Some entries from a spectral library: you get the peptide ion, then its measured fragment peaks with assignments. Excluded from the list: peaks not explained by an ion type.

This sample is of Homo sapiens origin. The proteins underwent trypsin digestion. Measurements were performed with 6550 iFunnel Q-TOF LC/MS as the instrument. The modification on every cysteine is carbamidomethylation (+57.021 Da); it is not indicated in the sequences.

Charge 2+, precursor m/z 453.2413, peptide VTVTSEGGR
173.129 73 a2+
183.113 27 b2-H2O+
201.122 90 b2+
202.123 11 b2+ 13C
282.180 41 b3-H2O+
401.237 26 b4+
418.203 30 y4+
505.229 33 y5+
606.282 53 y6+
705.351 100 y7+
806.406 15 y8+
Confidence: 90%